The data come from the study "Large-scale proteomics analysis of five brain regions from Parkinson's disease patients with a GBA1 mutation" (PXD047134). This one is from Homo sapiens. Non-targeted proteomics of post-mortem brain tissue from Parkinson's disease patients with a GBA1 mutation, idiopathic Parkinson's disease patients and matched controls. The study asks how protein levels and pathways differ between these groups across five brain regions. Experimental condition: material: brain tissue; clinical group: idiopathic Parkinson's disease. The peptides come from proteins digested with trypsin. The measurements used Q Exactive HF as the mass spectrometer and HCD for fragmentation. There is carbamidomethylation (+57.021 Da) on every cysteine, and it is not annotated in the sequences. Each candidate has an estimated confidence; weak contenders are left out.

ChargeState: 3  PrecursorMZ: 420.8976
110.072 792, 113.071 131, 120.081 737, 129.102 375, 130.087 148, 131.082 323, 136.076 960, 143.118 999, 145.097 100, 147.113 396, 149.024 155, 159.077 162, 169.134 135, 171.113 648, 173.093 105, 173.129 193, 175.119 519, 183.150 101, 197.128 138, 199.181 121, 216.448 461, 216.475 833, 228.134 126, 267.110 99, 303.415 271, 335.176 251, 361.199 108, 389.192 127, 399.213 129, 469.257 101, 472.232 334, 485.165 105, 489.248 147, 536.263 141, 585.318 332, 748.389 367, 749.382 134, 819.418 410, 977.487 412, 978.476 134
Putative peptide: LGLGTAYIHGMK - confident, 99%
Mods: none
Intensity explained: 57%
Bonds covered: 7 of 11
Protein: Dolichol-phosphate mannosyltransferase subunit 1 (DPM1, O60762)
Residues: 96-107
Organism: Homo sapiens
Observed mass: 1259.671 Da
Marked peaks: 143.118 a2+ | 136.076 imm. Y | 110.072 imm. H | 171.113 b2+ | 977.487 y9+ | 819.418 y7+ | 147.113 y1+ | 129.102 y1-H2O+ | 472.232 y4+ | 585.318 y5+ | 131.082 int GT-CO | 335.176 y3+ | 159.077 int GT | 130.087 y1-NH3+ | 489.248 y9++ | 228.134 int GLG | 173.093 int TA | 145.097 int TA-CO